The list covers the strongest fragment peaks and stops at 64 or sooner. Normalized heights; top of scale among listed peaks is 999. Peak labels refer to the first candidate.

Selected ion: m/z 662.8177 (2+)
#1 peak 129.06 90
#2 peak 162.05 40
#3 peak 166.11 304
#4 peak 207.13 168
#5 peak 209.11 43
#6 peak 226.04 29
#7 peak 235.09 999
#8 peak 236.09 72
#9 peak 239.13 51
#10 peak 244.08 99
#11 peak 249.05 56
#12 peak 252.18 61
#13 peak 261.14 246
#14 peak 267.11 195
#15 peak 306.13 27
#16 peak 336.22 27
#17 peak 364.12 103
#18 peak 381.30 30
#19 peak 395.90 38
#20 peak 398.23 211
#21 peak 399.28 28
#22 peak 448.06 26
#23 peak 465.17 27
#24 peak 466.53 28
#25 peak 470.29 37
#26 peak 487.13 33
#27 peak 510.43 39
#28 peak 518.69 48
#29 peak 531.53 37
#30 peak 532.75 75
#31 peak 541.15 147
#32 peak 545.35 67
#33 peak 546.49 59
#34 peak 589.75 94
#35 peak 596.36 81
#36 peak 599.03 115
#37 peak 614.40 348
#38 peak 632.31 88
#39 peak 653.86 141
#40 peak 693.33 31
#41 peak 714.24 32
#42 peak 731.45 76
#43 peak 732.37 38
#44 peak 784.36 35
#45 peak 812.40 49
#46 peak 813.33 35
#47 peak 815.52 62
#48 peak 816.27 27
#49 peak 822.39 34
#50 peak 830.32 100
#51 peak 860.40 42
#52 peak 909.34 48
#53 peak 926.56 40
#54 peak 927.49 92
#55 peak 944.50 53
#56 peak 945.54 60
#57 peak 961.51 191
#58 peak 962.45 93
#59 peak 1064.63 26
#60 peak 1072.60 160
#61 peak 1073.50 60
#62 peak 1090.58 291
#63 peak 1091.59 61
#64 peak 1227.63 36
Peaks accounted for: y1-H2O 129.06; a2 207.13; b2 235.09; y2-NH3 244.08; y2 261.14; a3 336.22; b3 364.12; y3-NH3 381.30; y3 398.23; y3 iso1 399.28; b4 465.17; y4 545.35; b10^2 589.75; y10^2 614.40; y5 632.31; precursor-H2O^2 653.86; b6 693.33; y6 731.45; y6 iso1 732.37; y7 860.40; b8-H2O 909.34; b8 927.49; y8-NH3 944.50; y8 961.51; y8 iso1 962.45; b9 1064.63; y9-H2O 1072.60; y9 1090.58; y9 iso1 1091.59; y10 1227.63
Leading candidate: PHETEVSFHNK, secure, 99%
Mods: none
Elemental formula: C58H85N17O19
Theoretical neutral mass: 1323.6208 Da
Cleavages seen: 10 of 10
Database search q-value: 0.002
Order taken from the database: none

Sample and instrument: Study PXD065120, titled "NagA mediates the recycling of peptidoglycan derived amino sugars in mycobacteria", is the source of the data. The sample comes from Mycolicibacterium smegmatis. The sample: material: whole cells; medium: Middlebrook 7H9; time: mid-exponential phase (OD600 0.8); genotype: nagA deletion mutant. The protein sample was treated with trypsin for digestion. Recorded on Orbitrap Fusion. Fragments were measured at unit resolution, so match them within 0.5 m/z.